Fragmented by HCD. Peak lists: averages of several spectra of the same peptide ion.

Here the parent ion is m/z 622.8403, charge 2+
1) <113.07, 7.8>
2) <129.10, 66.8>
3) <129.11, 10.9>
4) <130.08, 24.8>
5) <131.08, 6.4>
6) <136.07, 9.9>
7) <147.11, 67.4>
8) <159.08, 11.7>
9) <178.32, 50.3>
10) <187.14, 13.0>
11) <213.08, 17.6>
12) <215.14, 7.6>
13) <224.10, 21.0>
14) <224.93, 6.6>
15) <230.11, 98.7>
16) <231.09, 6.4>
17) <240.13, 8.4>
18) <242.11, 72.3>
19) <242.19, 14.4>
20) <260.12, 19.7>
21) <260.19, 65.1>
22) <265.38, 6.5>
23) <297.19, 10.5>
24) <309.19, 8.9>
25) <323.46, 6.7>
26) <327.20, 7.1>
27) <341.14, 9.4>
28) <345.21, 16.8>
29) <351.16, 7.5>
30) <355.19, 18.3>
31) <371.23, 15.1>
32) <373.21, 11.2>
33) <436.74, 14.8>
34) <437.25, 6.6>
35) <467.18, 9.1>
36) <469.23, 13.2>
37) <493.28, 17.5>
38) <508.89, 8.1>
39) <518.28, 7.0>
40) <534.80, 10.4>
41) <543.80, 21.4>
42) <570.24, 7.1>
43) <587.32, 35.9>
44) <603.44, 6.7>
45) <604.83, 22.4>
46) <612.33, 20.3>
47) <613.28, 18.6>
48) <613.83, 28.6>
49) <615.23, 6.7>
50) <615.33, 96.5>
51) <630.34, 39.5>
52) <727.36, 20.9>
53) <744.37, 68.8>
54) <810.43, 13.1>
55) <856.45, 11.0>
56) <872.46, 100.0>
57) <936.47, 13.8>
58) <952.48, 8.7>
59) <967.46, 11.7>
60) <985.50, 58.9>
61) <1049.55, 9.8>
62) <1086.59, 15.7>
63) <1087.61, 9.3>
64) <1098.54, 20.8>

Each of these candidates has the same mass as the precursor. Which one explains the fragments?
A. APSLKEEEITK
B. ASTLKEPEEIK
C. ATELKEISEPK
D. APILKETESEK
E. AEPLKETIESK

The answer is B. Tally of matched b and y ions: 3 for A, 16 for B, 6 for C, 3 for D and 3 for E.

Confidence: 0.99
Peak labels: {"y7": 872.46, "y5": 615.33, "b3-H2O": 242.11, "y6": 744.37, "y1": 147.11, "y1-H2O": 129.10, "y2": 260.19, "b6": 630.34, "y10^2": 587.32, "parent-H2O^2": 613.83, "y1-NH3": 130.08, "y9^2": 543.80, "b10": 1098.54, "b6-H2O": 612.33, "b3": 260.12, "b4-H2O": 355.19, "y8^2": 493.28, "a4": 345.21, "y9": 1086.59, "y3-H2O": 371.23, "y7^2": 436.74, "y2-H2O": 242.19, "internal-PEEI": 469.23, "internal-TL-CO": 187.14, "b2": 159.08, "b9-H2O": 967.46, "b4": 373.21, "y9-H2O^2": 534.80, "y9 isotope": 1087.61, "internal-TL": 215.14, "y4": 518.28, "a2": 131.08}